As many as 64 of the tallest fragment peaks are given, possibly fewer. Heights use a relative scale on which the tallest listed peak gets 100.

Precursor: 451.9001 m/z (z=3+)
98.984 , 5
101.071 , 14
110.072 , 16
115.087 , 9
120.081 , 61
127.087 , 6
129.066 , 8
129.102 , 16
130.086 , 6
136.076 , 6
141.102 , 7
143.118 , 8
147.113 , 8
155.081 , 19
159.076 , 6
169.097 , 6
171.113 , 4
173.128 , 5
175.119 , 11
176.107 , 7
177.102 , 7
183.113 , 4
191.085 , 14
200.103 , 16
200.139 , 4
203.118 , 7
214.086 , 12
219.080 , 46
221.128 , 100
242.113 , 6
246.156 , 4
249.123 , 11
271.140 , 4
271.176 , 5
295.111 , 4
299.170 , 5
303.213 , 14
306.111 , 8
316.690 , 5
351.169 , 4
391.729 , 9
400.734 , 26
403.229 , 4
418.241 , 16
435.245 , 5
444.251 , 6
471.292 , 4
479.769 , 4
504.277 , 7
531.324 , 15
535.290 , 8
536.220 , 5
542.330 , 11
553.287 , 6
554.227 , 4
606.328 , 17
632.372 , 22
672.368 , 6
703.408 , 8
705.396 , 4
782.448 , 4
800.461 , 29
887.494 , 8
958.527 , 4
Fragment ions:
* 147.113 = y1
* 303.213 = y2
* 418.241 = y3
* 531.324 = y4
* 632.372 = y5
* 316.690 = y5²⁺
* 703.408 = y6
* 800.461 = y7
* 400.734 = y7²⁺
* 887.494 = y8
* 444.251 = y8²⁺
* 958.527 = y9
* 479.769 = y9²⁺
* 553.287 = y10²⁺
* 249.123 = b2
* 554.227 = b5
* 129.102 = y1-H2O
* 130.086 = y1-NH3
* 782.448 = y7-H2O
* 391.729 = y7-H2O²⁺
* 435.245 = y8-H2O²⁺
* 536.220 = b5-H2O
* 221.128 = a2
* 141.102 = internal PA-CO
* 159.076 = internal AS
* 169.097 = internal PA
* 191.085 = internal M[+15.9949]A-CO
* 219.080 = internal M[+15.9949]A
* 295.111 = internal FM[+15.9949]
* 306.111 = internal M[+15.9949]AS
* 120.081 = Imm-F
Suggested sequence: TFM[+15.9949]ASPATIDRK, secure, 99%
Mods: oxidation on M3; Calculated monoisotopic mass: 1352.6758 Da; Precursor error: +1.9 ppm; Share of listed intensity explained: 65%; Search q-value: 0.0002; Protein: Large ribosomal subunit protein uL13 (rplM, C7G8L1); Taxon: Roseburia intestinalis
Probably mixed in: AGAVAALGM[+15.9949]K (2+, m/z 452.75): b2 129.066, b3 200.103, b4 299.170, y3 351.169, y5 535.290, y6 606.328, y7 705.396

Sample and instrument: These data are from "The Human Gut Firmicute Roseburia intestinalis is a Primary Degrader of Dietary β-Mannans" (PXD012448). Species of origin: Roseburia intestinalis L1-82. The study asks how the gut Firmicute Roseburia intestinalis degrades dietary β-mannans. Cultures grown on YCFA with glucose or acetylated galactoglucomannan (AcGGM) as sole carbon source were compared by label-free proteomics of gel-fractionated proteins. Experimental condition: strain: L1-82; genome: PRJNA30005; medium: YCFA with 0.5% acetylated galactoglucomannan; time: mid-exponential phase. Proteins were digested with trypsin. Tandem mass spectra were obtained on Q Exactive by means of HCD fragmentation.